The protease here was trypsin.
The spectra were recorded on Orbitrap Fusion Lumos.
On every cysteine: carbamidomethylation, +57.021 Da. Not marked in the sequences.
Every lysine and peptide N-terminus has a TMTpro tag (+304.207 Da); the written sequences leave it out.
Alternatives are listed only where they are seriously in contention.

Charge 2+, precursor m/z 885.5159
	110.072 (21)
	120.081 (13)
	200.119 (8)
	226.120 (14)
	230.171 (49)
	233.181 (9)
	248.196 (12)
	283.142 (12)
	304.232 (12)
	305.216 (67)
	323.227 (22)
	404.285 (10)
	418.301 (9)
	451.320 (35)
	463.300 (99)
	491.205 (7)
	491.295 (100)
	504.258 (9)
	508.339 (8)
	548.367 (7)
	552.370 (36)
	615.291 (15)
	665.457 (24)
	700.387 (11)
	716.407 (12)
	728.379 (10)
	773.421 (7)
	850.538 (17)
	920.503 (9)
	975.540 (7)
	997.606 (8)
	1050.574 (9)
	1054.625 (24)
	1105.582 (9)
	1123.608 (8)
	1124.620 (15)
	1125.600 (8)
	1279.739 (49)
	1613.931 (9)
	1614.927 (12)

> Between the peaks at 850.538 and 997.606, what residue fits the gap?
A residue mass of 147.068, that of phenylalanine (F), matches the observed gap of 147.068.

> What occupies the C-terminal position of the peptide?
Lysine, i.e. K.

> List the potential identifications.
WPQGFGQLTK, probability 0.99

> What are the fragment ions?
120.081	Imm-F
226.120	int(PQ)
283.142	int(PQG)
305.216	intact tag
451.320	y1
463.300	a1
491.295	b1
552.370	y2
615.291	int(PQGFGQ)
665.457	y3
716.407	b3
773.421	b4
850.538	y5
920.503	b5
997.606	y6
1054.625	y7
1105.582	b7
1279.739	y9

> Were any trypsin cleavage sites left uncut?
No.

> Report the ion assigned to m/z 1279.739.
The identity of the m/z 1279.739 peak is y9: the last 9 residues (PQGFGQLTK), charge 1+.

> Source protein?
Lysosomal acid phosphatase (Acp2, P24638), residues 61 to 70.